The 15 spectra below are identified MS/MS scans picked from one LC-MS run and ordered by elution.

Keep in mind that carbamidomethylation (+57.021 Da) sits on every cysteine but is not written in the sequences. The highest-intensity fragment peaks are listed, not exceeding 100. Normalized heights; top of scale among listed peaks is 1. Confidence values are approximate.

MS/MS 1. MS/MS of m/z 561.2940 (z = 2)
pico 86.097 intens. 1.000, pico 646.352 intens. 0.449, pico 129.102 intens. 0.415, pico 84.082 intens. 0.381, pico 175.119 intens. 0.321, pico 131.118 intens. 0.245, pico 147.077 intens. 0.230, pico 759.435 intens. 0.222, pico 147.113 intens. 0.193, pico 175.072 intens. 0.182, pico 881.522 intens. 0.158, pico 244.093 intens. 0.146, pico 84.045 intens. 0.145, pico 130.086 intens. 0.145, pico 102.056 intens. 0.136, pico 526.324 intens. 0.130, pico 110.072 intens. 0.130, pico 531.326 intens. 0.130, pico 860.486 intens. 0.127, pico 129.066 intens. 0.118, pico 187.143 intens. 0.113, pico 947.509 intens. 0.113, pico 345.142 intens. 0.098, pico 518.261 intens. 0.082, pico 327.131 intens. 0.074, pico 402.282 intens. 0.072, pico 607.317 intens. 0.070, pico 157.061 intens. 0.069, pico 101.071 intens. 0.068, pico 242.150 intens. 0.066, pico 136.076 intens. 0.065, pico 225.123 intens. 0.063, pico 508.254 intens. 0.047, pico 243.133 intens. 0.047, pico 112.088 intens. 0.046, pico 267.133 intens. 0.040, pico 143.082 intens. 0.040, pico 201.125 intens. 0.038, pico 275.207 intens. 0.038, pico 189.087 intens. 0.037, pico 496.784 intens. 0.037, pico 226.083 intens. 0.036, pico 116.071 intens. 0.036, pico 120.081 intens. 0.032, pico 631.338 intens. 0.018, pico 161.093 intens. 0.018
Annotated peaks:
imm. L/I 86.097
y5+ 646.352
y1-H2O+ 129.102
imm. K-NH3 84.082
a2+ 147.077
y6+ 759.435
y1+ 147.113
b2+ 175.072
b3-H2O+ 244.093
imm. E-H2O 84.045
y1-NH3+ 130.086
imm. E 102.056
y4+ 531.326
y7+ 860.486
y8+ 947.509
b4-H2O+ 345.142
y3+ 402.282
b2-H2O+ 157.061
imm. R-NH3 112.088
ST internal 189.087
ST-CO internal 161.093
Top hit: SSSTIDEVRK - confident

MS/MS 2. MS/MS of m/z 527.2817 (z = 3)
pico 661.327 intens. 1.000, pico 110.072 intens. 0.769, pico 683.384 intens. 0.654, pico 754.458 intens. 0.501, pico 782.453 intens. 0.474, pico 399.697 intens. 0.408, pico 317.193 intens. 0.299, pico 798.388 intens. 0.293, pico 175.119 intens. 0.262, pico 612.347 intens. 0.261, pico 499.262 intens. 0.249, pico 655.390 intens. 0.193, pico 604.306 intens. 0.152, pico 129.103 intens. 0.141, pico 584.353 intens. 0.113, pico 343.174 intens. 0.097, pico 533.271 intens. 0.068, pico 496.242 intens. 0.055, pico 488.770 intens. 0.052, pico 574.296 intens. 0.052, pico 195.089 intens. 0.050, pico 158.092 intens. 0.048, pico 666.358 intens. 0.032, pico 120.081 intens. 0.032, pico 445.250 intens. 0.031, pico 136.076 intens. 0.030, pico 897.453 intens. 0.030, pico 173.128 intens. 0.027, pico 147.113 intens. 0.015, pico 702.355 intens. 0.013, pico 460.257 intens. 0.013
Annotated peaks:
y7+ 661.327
imm. H 110.072
b7+ 683.384
a8+ 754.458
b8+ 782.453
y8++ 399.697
y3+ 317.193
y8+ 798.388
y1+ 175.119
b6+ 612.347
b5+ 499.262
a7+ 655.390
y6+ 604.306
a6+ 584.353
b3+ 343.174
y5+ 533.271
b10++ 488.770
HG internal 195.089
y1-NH3+ 158.092
b7-NH3+ 666.358
y9+ 897.453
b9++ 460.257
Top hit: RADVGIAVHGATDAAR - confident

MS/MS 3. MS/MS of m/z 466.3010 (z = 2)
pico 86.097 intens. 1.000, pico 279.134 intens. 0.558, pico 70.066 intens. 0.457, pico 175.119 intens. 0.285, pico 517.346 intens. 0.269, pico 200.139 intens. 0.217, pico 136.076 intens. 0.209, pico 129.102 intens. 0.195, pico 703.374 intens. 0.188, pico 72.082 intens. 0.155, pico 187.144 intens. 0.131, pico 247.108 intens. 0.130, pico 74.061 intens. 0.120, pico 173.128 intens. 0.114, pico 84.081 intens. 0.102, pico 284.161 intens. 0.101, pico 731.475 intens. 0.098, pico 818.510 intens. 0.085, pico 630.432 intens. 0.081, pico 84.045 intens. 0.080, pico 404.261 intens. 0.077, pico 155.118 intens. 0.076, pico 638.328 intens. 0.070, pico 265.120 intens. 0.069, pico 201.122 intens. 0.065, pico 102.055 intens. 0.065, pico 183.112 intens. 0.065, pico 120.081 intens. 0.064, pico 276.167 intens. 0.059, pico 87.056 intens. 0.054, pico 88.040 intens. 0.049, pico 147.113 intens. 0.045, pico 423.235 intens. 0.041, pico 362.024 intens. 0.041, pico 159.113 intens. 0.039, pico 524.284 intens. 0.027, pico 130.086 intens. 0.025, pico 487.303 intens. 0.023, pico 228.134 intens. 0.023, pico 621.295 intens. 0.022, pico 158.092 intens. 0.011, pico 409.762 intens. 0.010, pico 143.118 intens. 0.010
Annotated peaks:
imm. L/I 86.097
y1+ 175.119
y4+ 517.346
imm. T 74.061
a2+ 173.128
imm. K-NH3 84.081
b3-H2O+ 284.161
y6+ 731.475
y7+ 818.510
y5+ 630.432
y3+ 404.261
b2+ 201.122
b2-H2O+ 183.112
y1-NH3+ 158.092
y7++ 409.762
Top hit: LSTILTKR - confident

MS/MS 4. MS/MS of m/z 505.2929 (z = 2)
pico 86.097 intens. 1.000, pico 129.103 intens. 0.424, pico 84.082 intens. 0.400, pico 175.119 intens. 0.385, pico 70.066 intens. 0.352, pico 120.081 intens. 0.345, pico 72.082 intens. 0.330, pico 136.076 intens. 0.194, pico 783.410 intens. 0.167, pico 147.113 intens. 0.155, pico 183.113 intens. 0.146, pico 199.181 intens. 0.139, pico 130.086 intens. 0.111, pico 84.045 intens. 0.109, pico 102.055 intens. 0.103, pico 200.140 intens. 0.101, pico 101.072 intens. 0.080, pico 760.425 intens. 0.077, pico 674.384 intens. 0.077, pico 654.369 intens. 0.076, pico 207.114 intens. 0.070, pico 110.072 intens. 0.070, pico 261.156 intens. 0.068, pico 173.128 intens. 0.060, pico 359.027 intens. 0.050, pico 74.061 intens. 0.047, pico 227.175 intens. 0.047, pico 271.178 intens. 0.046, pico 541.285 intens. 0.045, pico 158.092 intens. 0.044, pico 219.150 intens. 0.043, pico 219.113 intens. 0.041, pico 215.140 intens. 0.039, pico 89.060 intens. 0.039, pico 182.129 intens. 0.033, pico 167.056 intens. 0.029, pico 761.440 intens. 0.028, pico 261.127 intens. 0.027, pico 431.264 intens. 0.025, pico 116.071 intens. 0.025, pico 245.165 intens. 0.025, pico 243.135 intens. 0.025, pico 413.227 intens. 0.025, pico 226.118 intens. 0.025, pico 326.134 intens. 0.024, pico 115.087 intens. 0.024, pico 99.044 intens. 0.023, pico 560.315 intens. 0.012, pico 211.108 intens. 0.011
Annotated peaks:
imm. L/I 86.097
y1+ 175.119
y6+ 783.410
a2+ 199.181
imm. E-H2O 84.045
imm. E 102.055
imm. Q 101.072
y5+ 654.369
imm. H 110.072
imm. T 74.061
b2+ 227.175
y4+ 541.285
y1-NH3+ 158.092
y3+ 413.227
Top hit: LLELQHTR - confident

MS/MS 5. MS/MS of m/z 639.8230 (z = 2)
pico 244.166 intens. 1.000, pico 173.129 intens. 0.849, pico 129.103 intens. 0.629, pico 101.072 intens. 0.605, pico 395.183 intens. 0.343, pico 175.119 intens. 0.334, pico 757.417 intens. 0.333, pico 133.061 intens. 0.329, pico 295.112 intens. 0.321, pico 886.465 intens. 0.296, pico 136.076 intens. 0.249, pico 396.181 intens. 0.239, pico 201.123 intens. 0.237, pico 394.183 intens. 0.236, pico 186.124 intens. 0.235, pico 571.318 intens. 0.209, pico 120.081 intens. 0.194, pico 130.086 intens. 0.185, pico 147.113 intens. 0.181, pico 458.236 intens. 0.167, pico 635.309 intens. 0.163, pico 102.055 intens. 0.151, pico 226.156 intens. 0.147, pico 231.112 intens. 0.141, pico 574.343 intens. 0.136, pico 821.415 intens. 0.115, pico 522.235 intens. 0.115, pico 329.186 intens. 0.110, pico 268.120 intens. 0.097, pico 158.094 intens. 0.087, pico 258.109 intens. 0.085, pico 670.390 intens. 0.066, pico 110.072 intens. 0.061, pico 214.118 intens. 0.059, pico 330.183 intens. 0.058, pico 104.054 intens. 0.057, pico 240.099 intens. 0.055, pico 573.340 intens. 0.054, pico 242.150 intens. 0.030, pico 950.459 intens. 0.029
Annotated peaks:
a2+ 173.129
imm. Q 101.072
y1+ 175.119
b7+ 757.417
b8+ 886.465
b2+ 201.123
y5-CH4SO+ 571.318
y4-CH4SO+ 458.236
y5+ 635.309
imm. E 102.055
y7+ 821.415
y4+ 522.235
b3+ 329.186
y1-NH3+ 158.094
y6-CH4SO+ 670.390
imm. M 104.054
y8+ 950.459
Top hit: SLQESVIEAM[+15.9949]R - confident

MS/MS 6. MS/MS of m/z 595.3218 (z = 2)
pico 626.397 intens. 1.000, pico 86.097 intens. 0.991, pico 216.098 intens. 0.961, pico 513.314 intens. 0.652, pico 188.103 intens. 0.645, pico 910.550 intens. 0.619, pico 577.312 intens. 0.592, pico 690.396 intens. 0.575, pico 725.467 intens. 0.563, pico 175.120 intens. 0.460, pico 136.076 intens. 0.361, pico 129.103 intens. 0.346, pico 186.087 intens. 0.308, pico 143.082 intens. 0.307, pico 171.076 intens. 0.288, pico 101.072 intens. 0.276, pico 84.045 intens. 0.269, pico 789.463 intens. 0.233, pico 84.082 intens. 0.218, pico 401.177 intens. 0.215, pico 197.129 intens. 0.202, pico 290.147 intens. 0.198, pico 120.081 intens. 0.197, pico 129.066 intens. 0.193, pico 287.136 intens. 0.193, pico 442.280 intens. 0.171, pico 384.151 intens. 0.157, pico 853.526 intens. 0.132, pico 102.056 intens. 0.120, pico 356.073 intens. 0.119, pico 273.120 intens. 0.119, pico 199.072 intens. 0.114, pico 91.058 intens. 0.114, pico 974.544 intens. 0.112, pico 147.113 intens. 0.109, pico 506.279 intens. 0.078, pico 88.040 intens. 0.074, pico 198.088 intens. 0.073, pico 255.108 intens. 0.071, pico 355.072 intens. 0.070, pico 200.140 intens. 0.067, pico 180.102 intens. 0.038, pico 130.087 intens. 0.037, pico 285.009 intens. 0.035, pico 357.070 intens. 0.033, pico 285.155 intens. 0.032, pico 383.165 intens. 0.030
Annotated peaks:
y6-CH4SO+ 626.397
imm. L/I 86.097
b2+ 216.098
y5-CH4SO+ 513.314
a2+ 188.103
y9-CH4SO+ 910.550
y5+ 577.312
y6+ 690.396
y7-CH4SO+ 725.467
y1+ 175.120
GQ internal 186.087
AA internal 143.082
imm. Q 101.072
imm. Q-NH3 84.045
y7+ 789.463
b4+ 401.177
TGQ internal 287.136
y4-CH4SO+ 442.280
b4-NH3+ 384.151
y8-CH4SO+ 853.526
b3+ 273.120
b2-NH3+ 199.072
y9+ 974.544
y4+ 506.279
b2-H2O+ 198.088
b3-H2O+ 255.108
GQV internal 285.155
b4-H2O+ 383.165
Top hit: NTGQVIAALM[+15.9949]R - confident

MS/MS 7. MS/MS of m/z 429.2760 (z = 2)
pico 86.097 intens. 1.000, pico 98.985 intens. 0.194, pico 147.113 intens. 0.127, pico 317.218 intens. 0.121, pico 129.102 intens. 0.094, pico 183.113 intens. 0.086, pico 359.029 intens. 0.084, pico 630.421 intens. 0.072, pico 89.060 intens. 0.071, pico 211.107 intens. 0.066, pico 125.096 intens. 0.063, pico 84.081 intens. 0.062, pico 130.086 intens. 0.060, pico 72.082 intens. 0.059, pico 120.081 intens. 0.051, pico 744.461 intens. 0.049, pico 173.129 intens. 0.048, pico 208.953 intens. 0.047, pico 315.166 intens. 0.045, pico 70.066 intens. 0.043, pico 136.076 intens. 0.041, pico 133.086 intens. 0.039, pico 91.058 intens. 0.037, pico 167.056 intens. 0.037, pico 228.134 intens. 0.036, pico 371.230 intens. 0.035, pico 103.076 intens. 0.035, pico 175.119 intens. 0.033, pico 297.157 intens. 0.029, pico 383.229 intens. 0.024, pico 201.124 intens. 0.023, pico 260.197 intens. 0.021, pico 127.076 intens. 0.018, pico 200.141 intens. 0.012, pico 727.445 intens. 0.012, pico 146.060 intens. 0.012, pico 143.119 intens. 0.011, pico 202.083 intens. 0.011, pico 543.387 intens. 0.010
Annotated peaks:
imm. L/I 86.097
y1+ 147.113
y3+ 317.218
y1-H2O+ 129.102
SI-H2O internal 183.113
y6+ 630.421
b2-NH3+ 211.107
imm. K-NH3 84.081
y1-NH3+ 130.086
y7+ 744.461
SI-CO internal 173.129
b3+ 315.166
b2+ 228.134
SIIG internal 371.230
b3-H2O+ 297.157
SI internal 201.124
y2+ 260.197
a2+ 200.141
NS internal 202.083
y5+ 543.387
Top hit: LNSIIGIK - confident

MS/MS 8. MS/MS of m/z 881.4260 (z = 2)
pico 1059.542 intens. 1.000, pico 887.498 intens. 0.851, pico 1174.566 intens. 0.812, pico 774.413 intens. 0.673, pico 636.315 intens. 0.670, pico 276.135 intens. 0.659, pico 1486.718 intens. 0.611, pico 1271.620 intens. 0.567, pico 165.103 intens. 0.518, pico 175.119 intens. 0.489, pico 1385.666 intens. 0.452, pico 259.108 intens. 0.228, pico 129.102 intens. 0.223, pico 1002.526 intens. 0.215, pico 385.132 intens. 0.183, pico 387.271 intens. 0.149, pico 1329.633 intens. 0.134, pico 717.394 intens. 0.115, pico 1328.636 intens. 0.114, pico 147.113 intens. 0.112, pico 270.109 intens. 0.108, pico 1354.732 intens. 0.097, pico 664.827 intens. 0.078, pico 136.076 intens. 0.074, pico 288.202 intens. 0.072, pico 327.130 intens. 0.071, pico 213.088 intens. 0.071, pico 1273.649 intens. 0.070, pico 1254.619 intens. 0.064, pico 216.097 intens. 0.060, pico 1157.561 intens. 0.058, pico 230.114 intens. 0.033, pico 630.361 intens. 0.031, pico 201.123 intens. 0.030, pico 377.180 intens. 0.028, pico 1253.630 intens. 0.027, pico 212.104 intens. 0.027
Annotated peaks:
y10+ 1059.542
y8+ 887.498
y11+ 1174.566
y7+ 774.413
y12++ 636.315
b2+ 276.135
y15+ 1486.718
y12+ 1271.620
y1+ 175.119
y14+ 1385.666
b2-NH3+ 259.108
y9+ 1002.526
y3+ 387.271
y13+ isotope 1329.633
y6+ 717.394
y13+ 1328.636
GPD internal 270.109
y13++ 664.827
y2+ 288.202
GGPD internal 327.130
PD internal 213.088
TGG internal 216.097
y11-NH3+ 1157.561
QT internal 230.114
y5+ 630.361
b3+ 377.180
y12-H2O+ 1253.630
GGP internal 212.104
Top hit: FQTGGPDGDLGSNEVLR - confident

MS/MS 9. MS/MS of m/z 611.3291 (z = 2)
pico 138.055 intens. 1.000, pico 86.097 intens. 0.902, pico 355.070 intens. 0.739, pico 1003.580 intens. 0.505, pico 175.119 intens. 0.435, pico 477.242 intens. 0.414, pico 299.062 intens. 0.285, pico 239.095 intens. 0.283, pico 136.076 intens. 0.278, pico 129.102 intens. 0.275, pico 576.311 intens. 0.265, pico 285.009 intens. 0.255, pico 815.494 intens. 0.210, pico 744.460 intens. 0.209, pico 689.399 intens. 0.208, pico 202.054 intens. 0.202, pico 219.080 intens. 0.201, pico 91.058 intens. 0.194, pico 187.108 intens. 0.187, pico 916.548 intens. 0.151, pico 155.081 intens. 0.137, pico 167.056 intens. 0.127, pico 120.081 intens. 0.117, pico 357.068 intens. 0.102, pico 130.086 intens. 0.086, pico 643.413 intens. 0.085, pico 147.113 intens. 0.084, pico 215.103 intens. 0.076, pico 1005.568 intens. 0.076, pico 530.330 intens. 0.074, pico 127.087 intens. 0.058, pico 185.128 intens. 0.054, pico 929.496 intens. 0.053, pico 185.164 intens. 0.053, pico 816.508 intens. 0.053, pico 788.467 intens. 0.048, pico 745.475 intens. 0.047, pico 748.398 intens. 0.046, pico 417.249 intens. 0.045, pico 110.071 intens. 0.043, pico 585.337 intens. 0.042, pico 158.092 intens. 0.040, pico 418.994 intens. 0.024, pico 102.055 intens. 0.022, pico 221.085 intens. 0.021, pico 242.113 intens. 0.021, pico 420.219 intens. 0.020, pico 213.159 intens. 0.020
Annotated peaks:
imm. L/I 86.097
y9+ 1003.580
y1+ 175.119
y7+ 815.494
y6+ 744.460
b2+ 219.080
y8+ 916.548
b2-CH4SO+ 155.081
y5+ 643.413
y4+ 530.330
y3+ 417.249
y1-NH3+ 158.092
imm. E 102.055
b3-CH4SO+ 242.113
Top hit: AM[+15.9949]STATLLLER - confident

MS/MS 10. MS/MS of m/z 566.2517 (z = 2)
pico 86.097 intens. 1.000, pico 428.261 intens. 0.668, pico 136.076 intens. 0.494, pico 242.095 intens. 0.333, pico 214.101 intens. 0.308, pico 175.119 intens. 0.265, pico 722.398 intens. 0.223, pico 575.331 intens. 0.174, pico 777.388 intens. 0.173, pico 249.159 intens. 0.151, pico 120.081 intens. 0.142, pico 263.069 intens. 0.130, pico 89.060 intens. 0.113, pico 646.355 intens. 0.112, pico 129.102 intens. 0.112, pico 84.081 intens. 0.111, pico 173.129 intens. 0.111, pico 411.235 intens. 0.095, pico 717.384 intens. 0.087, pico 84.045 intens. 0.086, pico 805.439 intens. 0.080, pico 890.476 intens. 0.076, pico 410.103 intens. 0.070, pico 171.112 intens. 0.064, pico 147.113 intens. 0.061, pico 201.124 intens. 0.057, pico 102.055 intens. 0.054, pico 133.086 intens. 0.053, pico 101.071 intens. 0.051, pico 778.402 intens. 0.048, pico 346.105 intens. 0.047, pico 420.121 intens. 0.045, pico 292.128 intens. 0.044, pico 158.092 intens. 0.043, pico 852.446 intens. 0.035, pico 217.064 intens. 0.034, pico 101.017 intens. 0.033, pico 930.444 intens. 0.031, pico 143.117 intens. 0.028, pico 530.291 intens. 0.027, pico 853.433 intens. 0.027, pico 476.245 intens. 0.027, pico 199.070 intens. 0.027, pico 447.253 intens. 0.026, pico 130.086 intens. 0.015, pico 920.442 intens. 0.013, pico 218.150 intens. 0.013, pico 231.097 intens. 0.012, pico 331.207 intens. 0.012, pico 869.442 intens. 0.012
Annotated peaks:
y4+ 428.261
y1+ 175.119
y6+ 722.398
y5+ 575.331
imm. F 120.081
b2+ 263.069
y4-NH3+ 411.235
y7-CH4SO+ 805.439
b3+ 410.103
b3-CH4SO+ 346.105
y1-NH3+ 158.092
b2-CH4SO+ 199.070
y3+ 331.207
y7+ 869.442
Top hit: M[+15.9949]DM[+15.9949]FFPGVR - confident

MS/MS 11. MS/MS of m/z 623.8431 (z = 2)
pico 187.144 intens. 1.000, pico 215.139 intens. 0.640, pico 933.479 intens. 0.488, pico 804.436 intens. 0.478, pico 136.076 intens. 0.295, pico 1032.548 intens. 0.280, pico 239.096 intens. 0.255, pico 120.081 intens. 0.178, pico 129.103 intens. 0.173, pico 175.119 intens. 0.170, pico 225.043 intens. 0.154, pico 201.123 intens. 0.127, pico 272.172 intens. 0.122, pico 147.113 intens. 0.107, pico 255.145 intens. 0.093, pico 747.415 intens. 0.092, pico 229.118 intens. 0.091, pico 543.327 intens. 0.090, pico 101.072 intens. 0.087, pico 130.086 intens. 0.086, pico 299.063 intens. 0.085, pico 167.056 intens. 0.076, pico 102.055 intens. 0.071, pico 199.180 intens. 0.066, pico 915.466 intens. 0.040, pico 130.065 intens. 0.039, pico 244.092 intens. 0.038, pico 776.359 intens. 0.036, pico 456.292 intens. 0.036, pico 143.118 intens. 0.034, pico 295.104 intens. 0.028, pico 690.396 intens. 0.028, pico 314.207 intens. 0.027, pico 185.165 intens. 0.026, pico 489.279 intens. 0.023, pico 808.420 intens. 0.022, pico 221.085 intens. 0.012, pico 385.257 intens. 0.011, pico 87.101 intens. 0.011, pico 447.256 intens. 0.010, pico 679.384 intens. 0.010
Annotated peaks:
a2+ 187.144
b2+ 215.139
y9+ 933.479
y8+ 804.436
y10+ 1032.548
imm. F 120.081
y1+ 175.119
VE-CO internal 201.123
y2+ 272.172
y2-NH3+ 255.145
y7+ 747.415
VE internal 229.118
y5+ 543.327
imm. E 102.055
y9-H2O+ 915.466
EGG internal 244.092
y4+ 456.292
y6+ 690.396
b3+ 314.207
y3+ 385.257
Top hit: TLVEGGFSALPR - confident

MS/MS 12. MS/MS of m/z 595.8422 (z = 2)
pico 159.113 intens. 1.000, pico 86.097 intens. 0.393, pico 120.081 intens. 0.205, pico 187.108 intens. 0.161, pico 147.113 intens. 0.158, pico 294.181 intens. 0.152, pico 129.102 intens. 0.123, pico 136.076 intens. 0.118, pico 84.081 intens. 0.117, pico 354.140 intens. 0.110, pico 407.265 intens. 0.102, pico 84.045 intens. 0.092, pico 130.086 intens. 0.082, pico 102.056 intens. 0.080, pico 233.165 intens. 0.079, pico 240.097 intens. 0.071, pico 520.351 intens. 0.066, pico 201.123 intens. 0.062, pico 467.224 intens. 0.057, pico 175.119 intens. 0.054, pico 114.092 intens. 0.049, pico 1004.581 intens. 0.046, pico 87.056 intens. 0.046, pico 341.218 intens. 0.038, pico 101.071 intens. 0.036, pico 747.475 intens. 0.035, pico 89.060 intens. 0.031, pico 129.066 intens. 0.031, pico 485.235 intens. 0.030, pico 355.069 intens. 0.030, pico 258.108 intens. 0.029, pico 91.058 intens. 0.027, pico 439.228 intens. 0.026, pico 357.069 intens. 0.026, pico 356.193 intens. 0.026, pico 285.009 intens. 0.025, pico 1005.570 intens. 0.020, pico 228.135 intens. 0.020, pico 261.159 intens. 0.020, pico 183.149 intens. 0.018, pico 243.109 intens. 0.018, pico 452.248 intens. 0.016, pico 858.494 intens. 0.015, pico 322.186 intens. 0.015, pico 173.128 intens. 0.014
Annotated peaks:
a2+ 159.113
imm. L/I 86.097
imm. F 120.081
b2+ 187.108
y1+ 147.113
y2+ 294.181
y1-H2O+ 129.102
imm. K-NH3 84.081
y3+ 407.265
imm. E-H2O 84.045
y1-NH3+ 130.086
imm. E 102.056
LF-CO internal 233.165
EQ-H2O internal 240.097
y4+ 520.351
y8+ 1004.581
imm. N 87.056
NLL internal 341.218
imm. Q 101.071
y6+ 747.475
EQNL internal 485.235
EQ internal 258.108
QNL internal 356.193
NL internal 228.135
LF internal 261.159
QN internal 243.109
Top hit: SVEQNLLLFK - confident

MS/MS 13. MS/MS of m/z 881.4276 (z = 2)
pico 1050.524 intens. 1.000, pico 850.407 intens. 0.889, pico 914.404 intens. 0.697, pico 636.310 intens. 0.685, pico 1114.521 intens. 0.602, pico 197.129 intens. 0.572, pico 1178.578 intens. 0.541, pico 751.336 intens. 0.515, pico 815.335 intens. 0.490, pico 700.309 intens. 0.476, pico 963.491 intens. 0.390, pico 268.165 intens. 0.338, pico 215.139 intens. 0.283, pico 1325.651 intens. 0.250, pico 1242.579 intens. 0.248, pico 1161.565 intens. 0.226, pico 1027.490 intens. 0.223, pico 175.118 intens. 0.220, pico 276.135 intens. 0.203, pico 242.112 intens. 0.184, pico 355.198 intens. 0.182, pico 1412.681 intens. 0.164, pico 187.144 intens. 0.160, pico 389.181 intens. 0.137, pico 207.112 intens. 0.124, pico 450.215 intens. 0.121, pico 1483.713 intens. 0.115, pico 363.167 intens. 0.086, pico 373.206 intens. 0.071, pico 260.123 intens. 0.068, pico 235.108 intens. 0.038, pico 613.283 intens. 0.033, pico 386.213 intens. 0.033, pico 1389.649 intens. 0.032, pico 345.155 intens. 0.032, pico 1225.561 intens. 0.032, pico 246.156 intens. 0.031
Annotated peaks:
y10-CH4SO+ 1050.524
y8-CH4SO+ 850.407
y8+ 914.404
y6-CH4SO+ 636.310
y10+ 1114.521
b2-H2O+ 197.129
y11-CH4SO+ 1178.578
y7-CH4SO+ 751.336
y7+ 815.335
y6+ 700.309
y9-CH4SO+ 963.491
b3-H2O+ 268.165
b2+ 215.139
y12-CH4SO+ 1325.651
y11+ 1242.579
y9+ 1027.490
y1+ 175.118
FQ internal 276.135
TAS-H2O internal 242.112
b4-H2O+ 355.198
y13-CH4SO+ 1412.681
a2+ 187.144
SF-CO internal 207.112
y4+ 450.215
y14-CH4SO+ 1483.713
SFQ internal 363.167
b4+ 373.206
TAS internal 260.123
SF internal 235.108
y5+ 613.283
y4-CH4SO+ 386.213
y12+ 1389.649
SFQ-H2O internal 345.155
y11-NH3+ 1225.561
y2+ 246.156
Top hit: ITASFQSIVDSYGM[+15.9949]AR - confident

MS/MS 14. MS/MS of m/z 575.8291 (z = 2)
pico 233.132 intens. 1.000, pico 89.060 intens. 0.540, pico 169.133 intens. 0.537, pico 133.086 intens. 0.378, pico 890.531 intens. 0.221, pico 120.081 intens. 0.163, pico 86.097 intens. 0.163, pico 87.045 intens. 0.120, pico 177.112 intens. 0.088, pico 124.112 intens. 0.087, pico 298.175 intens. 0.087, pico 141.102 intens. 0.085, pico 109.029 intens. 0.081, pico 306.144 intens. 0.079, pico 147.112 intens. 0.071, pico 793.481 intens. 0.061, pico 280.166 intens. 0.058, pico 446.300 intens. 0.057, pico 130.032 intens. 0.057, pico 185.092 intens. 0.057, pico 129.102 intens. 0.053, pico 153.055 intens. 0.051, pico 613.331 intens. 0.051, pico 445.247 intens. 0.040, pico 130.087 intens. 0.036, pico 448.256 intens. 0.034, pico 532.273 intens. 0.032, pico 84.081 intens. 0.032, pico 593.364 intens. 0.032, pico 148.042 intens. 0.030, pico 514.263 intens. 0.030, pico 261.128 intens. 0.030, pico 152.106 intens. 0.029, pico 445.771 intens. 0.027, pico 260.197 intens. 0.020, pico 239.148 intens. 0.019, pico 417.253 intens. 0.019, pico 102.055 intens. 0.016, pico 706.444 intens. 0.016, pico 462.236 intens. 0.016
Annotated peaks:
a2+ 233.132
y8+ 890.531
imm. F 120.081
imm. L/I 86.097
IPS internal 298.175
y1+ 147.112
y7+ 793.481
IPS-H2O internal 280.166
y4+ 446.300
PS internal 185.092
y1-H2O+ 129.102
PSLF internal 445.247
y1-NH3+ 130.087
PSLFS internal 532.273
imm. K-NH3 84.081
y5+ 593.364
b2+ 261.128
y8++ 445.771
y2+ 260.197
y6+ 706.444
Top hit: M[+15.9949]IPSLFSVLK - confident

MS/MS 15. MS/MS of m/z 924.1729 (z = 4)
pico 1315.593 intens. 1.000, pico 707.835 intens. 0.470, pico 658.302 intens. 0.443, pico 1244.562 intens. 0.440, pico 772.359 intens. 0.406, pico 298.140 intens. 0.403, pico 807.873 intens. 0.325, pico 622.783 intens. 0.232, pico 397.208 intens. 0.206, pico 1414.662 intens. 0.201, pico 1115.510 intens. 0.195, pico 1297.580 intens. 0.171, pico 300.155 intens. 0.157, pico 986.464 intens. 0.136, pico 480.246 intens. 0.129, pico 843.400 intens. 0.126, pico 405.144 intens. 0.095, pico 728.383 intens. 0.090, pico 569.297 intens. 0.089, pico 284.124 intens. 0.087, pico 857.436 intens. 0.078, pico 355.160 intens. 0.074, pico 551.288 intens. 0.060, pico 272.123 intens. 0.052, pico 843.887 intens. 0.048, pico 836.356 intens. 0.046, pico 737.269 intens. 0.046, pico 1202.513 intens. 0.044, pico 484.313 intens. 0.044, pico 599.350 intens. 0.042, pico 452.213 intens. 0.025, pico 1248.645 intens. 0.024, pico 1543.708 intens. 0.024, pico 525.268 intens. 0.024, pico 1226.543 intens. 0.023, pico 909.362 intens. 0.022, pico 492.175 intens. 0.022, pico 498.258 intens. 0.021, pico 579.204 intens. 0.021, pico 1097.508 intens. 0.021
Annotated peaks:
b12+ 1315.593
b11+ 1244.562
PAE internal 298.140
PAEV internal 397.208
b13+ 1414.662
b10+ 1115.510
b12-H2O+ 1297.580
EAV internal 300.155
b9+ 986.464
M[+15.9949]EQ internal 405.144
b7+ 728.383
PAEVTA internal 569.297
b8+ 857.436
EAA internal 272.123
b5+ 484.313
b6+ 599.350
b14+ 1543.708
b11-H2O+ 1226.543
SM[+15.9949]EQ internal 492.175
PAEVT internal 498.258
b10-H2O+ 1097.508
Top hit: LGLSLDEEEEEAVEAAVAETAPAEVTAGTSSM[+15.9949]EQVD - fairly confident

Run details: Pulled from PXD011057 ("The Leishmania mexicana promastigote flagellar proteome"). Origin (species): Leishmania mexicana MHOM/GT/2001/U1103. The study defines the protein composition of the Leishmania mexicana promastigote flagellum. Promastigotes were deflagellated by calcium shock and mechanical shearing; isolated flagella and deflagellated cell bodies were each split into detergent-soluble and detergent-insoluble fractions, and the four fractions were compared by label-free spectral index quantitation (SINQ) to find proteins enriched in each. Recorded for this sample: run type: fraction series; time: promastigote stage; material: deflagellated cell bodies; extract: detergent-soluble (1% octylglucoside supernatant); fraction: gel slice 3. Protein cleavage by trypsin. The data come from Q Exactive.